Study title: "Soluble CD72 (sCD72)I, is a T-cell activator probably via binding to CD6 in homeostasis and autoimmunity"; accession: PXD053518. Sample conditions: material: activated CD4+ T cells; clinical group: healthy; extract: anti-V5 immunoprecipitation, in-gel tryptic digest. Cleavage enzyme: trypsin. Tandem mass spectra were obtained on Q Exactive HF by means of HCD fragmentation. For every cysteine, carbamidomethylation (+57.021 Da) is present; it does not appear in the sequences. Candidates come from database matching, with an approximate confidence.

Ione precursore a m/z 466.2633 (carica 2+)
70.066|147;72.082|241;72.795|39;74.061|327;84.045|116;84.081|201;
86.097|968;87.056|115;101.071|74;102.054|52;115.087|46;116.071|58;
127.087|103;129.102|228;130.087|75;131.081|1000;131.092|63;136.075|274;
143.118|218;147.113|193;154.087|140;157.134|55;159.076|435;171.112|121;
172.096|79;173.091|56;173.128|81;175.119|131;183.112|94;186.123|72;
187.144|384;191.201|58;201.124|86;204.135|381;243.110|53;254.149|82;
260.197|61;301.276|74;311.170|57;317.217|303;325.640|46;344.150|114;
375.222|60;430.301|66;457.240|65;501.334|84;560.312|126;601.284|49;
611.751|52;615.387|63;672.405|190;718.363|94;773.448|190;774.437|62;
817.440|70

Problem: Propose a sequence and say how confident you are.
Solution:
* SATGNAILGK (confidence 0.99)

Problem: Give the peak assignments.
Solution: imm T (74.061) | imm K-NH3 (84.081) | imm L/I (86.097) | imm N (87.056) | y1-H2O (129.102) | y1-NH3 (130.087) | a2 (131.081) | int(LG-CO) (143.118) | y1 (147.113) | b2 (159.076) | int(LG) (171.112) | int(AT) (173.091) | y2-H2O (186.123) | y2 (204.135) | int(GNA) (243.110) | y3 (317.217) | y4 (430.301) | y5 (501.334) | y6 (615.387) | y7 (672.405) | y8 (773.448)

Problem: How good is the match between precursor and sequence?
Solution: With a calculated m/z of 466.2640, the error comes to -1.5 ppm.